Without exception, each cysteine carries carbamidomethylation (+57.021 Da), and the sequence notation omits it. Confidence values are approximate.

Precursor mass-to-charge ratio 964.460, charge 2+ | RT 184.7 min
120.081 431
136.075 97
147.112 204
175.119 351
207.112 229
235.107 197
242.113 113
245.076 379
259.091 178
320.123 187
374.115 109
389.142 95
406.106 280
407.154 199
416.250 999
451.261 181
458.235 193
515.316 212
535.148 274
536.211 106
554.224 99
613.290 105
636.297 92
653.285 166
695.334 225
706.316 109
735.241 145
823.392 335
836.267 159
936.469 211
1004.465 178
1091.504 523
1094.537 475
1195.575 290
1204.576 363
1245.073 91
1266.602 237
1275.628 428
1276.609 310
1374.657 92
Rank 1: SFGDFVALSDVCDVPTAK (prob. 0.99)
Modified residues: only the fixed ones | Formula: C85H130N20O29S | Monoisotopic mass: 1926.9033 Da | Protein: Bifunctional purine biosynthesis protein ATIC (ATIC, P31939) | Position in protein: 314-331 | Neutral mass: 1926.905 Da | Order not shown by the fragments: S1-F2, G3-D4, D10-D13, P15-A17
Marked peaks:
- imm F, 120.081
- y(1), 147.112
- a(2), 207.112
- b(2), 235.107
- FGD internal, 320.123
- b(4)-18, 389.142
- b(4), 407.154
- y(4), 416.250
- y(5), 515.316
- b(5)-18, 536.211
- b(5), 554.224
- b(6), 653.285
- b(7)-18, 706.316
- y(9), 1004.465
- y(10), 1091.504
- y(11), 1204.576
- y(12), 1275.628

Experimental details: The sample under study is from Homo sapiens. Conditions of this sample: material: colorectal tissue, microdissected cells (FFPE); clinical group: adenoma. The method of fragmentation was HCD.